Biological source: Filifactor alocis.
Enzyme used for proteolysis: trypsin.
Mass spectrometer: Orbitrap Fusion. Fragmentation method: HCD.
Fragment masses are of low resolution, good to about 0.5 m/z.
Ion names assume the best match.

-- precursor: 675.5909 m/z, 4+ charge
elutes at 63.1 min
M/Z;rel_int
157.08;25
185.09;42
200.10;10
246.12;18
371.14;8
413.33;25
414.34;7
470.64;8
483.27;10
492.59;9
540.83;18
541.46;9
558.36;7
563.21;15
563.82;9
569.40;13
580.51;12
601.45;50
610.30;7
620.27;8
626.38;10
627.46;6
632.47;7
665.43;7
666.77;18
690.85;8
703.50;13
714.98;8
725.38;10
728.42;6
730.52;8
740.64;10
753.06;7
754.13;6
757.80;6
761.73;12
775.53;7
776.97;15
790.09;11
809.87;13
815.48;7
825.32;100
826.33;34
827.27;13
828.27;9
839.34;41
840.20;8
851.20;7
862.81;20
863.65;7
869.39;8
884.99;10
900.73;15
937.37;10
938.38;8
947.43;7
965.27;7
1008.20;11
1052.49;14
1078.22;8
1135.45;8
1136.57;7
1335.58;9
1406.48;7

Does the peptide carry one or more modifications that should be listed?
No, there is none to report.

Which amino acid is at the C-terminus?
R, arginine.

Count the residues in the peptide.
Its length is 26 residues.

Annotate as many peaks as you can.
m/z 246.12: y2
m/z 728.42: y6
m/z 825.32: y7
m/z 413.33: y7++
m/z 1052.49: y9
m/z 626.38: y11++
m/z 690.85: y12++
m/z 740.64: y13++
m/z 790.09: y14++
m/z 1008.20: y18++
m/z 862.81: y25+++
m/z 185.09: b2
m/z 371.14: b4
m/z 610.30: y5-NH3
m/z 157.08: a2 or y1-H2O
m/z 839.34: y15++ or y24+++
m/z 826.33: y7 isotope

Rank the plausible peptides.
IAADGEGASHLVVVEAQNLPTEHDAR
Confidence in the match: secure

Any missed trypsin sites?
No site was missed.

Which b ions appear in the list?
b2 and b4.

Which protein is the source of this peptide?
Arginine biosynthesis bifunctional protein ArgJ (argJ, D6GTX8), residues 272 to 297.

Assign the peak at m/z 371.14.
At m/z 371.14: b4, corresponding to the first 4 residues (IAAD), charge 1+.